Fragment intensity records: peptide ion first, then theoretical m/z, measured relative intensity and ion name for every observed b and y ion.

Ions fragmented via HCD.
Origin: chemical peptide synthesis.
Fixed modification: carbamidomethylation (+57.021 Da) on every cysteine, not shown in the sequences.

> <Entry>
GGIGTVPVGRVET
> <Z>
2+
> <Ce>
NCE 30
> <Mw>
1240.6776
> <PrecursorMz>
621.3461
Peak m/z	Relative intensity %	Ion
120.066	3	y1
228.134	2	b3
285.156	3	b4
379.214	8	y7^2
386.203	4	b5
485.272	3	b6
561.299	4	y5
660.367	2	y6
757.420	100	y7
856.489	9	y8
957.536	4	y9
1014.558	7	y10

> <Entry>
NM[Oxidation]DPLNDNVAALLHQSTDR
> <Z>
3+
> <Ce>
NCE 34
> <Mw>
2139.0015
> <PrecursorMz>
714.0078
Peak m/z	Relative intensity %	Ion
175.119	47	y1
262.086	67	b2
372.175	19	y6^2
377.113	36	b3
391.194	6	y3
428.717	6	y7^2
478.226	32	y4
485.259	7	y8^2
520.778	9	y9^2
556.296	18	y10^2
587.249	7	b5
605.831	7	y11^2
606.284	47	y5
662.852	16	y12^2
720.365	10	y13^2
743.343	100	y6
777.387	32	y14^2
833.929	11	y15^2
856.427	64	y7
875.415	5	b16^2
882.455	55	y16^2
939.969	6	y17^2
969.511	46	y8
1040.548	55	y9
1111.585	89	y10
1210.654	15	y11
1324.697	11	y12
1439.724	10	y13
1553.767	14	y14

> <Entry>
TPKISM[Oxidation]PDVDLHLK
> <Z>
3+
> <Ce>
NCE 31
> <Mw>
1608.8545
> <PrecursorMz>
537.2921
Peak m/z	Relative intensity %	Ion
147.113	77	y1
199.108	15	b2
260.197	45	y2
327.203	12	b3
337.681	27	b6^2
362.721	12	y6^2
386.207	2	b7^2
397.256	25	y3
440.287	15	b4
443.721	62	b8^2
468.761	100	y8^2
493.255	2	b9^2
527.319	15	b5
542.279	5	y9^2
550.768	2	b10^2
607.310	5	b11^2
625.367	100	y5
674.354	95	b6
675.840	10	b12^2
706.384	15	y12^2
724.435	92	y6
754.911	22	y13^2
839.462	32	y7
886.434	18	b8
936.515	83	y8

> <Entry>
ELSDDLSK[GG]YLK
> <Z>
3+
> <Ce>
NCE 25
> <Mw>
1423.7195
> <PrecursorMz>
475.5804
Peak m/z	Relative intensity %	Ion
147.113	24	y1
243.134	4	b2
260.197	13	y2
333.203	9	y4^2
376.719	24	y5^2
423.260	25	y3
433.261	14	y6^2
490.774	18	y7^2
548.288	20	y8^2
560.220	5	b5
591.804	100	y9^2
648.346	5	y10^2
665.398	18	y4
673.304	2	b6
752.430	51	y5
760.336	2	b7
865.514	10	y6
980.541	13	y7
1095.568	1	y8

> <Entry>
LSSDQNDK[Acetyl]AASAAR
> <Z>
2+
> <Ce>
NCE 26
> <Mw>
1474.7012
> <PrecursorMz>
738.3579
Peak m/z	Relative intensity %	Ion
175.119	22	y1
201.123	23	b2
246.156	29	y2
288.155	2	b3
317.193	37	y3
403.182	21	b4
404.225	93	y4
473.241	1	y9^2
475.262	85	y5
531.241	15	b5
537.270	28	y10^2
546.299	100	y6
594.784	19	y11^2
638.300	64	y12^2
645.284	9	b6
681.816	45	y13^2
716.405	58	y7
760.311	17	b7
831.432	59	y8
930.416	9	b8
945.475	88	y9
1001.453	8	b9
1072.491	10	b10
1073.533	31	y10
1159.523	3	b11
1188.560	19	y11
1230.560	3	b12
1275.592	23	y12
1301.597	3	b13
1362.624	7	y13

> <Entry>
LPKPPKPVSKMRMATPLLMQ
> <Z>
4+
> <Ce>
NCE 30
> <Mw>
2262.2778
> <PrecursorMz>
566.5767
Peak m/z	Relative intensity %	Ion
147.076	100	y1
211.144	8	b2
278.117	35	y2
339.239	8	b3
429.284	1	b8^2
530.786	2	y9^2
554.990	10	b15^3
587.341	28	b16^3
625.035	36	b17^3
661.440	3	b6
662.730	22	b18^3
706.410	2	b19^3
831.981	14	b15^2
880.507	2	b16^2
937.049	68	b17^2
993.591	37	b18^2

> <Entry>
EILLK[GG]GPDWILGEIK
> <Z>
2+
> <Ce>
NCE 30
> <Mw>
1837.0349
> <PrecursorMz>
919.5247
Peak m/z	Relative intensity %	Ion
147.113	7	y1
243.134	28	b2
260.197	9	y2
356.218	36	b3
446.261	16	y4
469.302	25	b4
559.345	16	y5
672.429	8	y6
685.377	20	y11^2
711.440	14	b5
741.919	16	y12^2
798.461	12	y13^2
858.508	10	y7
1070.588	25	y9
1127.609	100	y10
1369.747	21	y11
1482.832	6	y12

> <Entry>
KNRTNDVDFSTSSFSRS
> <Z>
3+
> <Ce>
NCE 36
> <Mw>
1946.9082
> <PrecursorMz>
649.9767
Peak m/z	Relative intensity %	Ion
106.050	3	y1
262.151	6	y2
307.672	6	b5^2
335.661	1	y6^2
349.183	16	y3
365.186	87	b6^2
386.185	2	y7^2
399.246	5	b3
414.720	25	b7^2
472.233	98	b8^2
496.251	37	y4
545.767	16	b9^2
583.283	68	y5
589.283	9	b10^2
614.337	7	b5
639.807	3	b11^2
670.315	100	y6
683.323	2	b12^2
729.364	44	b6
771.363	83	y7
775.342	2	y14^2
828.432	13	b7
858.395	76	y8
910.414	8	y16^2
943.459	44	b8
1005.464	27	y9
1090.528	6	b9
1120.491	21	y10
1177.560	2	b10
1219.559	2	y11

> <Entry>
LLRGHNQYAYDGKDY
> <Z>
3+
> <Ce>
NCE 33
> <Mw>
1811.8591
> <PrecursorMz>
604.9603
Peak m/z	Relative intensity %	Ion
182.081	65	y1
297.108	25	y2
346.204	20	b6^2
410.233	100	b7^2
416.180	12	y7^2
425.203	8	y3
482.225	32	y4
491.764	40	b8^2
527.283	40	b9^2
597.251	15	y5
608.815	8	b10^2
666.328	18	b11^2
691.400	67	b6
694.839	10	b12^2
758.886	8	b13^2
760.315	15	y6
819.458	20	b7
831.352	18	y7
994.415	10	y8
1053.559	5	b9

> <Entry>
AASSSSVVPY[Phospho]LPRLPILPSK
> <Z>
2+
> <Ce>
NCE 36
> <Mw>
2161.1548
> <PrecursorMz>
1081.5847
Peak m/z	Relative intensity %	Ion
143.081	8	b2
147.113	10	y1
230.114	11	b3
234.145	17	y2
317.146	3	b4
331.198	63	y3
404.178	4	b5
444.282	14	y4
491.210	4	b6
590.278	3	b7
654.419	8	y6
737.415	16	y12^2
786.949	8	y13^2
1020.656	37	y9
1133.740	5	y10
1473.823	100	y12
1572.891	33	y13

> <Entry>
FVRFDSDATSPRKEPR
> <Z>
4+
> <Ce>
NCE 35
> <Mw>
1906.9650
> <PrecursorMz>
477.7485
Peak m/z	Relative intensity %	Ion
175.119	12	y1
202.126	2	b3^2
247.144	5	b2
272.172	100	y2
333.174	5	b5^2
376.690	1	b6^2
391.735	12	y6^2
401.214	2	y3
403.245	7	b3
434.203	3	b7^2
435.251	22	y7^2
485.775	51	y8^2
521.294	62	y9^2
529.309	3	y4
550.314	3	b4
554.617	36	y14^3
578.807	24	y10^2
587.639	52	y15^3
622.323	12	y11^2
665.341	18	b5
679.837	3	y12^2
752.373	5	b6
753.371	6	y13^2
754.386	2	b13^2
867.400	16	b7
938.437	2	b8

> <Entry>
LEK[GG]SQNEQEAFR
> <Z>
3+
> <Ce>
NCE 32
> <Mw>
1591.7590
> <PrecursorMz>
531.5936
Peak m/z	Relative intensity %	Ion
175.119	25	y1
243.134	34	b2
286.656	1	b4^2
322.187	27	y2
325.666	2	y5^2
350.685	2	b5^2
390.188	2	y6^2
393.224	64	y3
407.706	4	b6^2
472.228	7	b7^2
485.272	19	b3
522.267	100	y4
536.257	1	b8^2
650.326	90	y5
675.823	15	y10^2
700.362	11	b5
740.345	3	y11^2
779.368	28	y6
814.405	6	b6
893.411	18	y7
943.448	4	b7
1021.470	5	y8
1108.502	11	y9